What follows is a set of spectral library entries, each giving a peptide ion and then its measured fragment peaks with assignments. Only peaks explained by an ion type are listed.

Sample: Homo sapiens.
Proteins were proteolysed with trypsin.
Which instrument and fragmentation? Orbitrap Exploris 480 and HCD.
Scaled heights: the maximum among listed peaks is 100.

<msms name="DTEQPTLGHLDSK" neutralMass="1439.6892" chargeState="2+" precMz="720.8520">
<m_z>189.087 199.072 217.082 234.146 328.114 346.124 349.173 456.173 462.258 484.266 506.276 539.287 599.318 619.358 656.338 712.348 769.428 870.471 949.510 967.522 1078.561 1207.609</m_z>
<intensity>30 46 34 42 63 26 15 10 11 9 8 6 8 7 29 9 12 10 11 100 12 7</intensity>
<label>"a2" "b2-18" "b2" "y2" "b3-18" "b3" "y3" "b4-18" "y4" "y9^2" "int PTLGH" "y10-18^2" "y5" "int PTLGHL" "y6" "precursor-17^2" "y7" "y8" "y9-18" "y9" "y10-17" "y11-17"</label>
</msms>
Estimated confidence: confident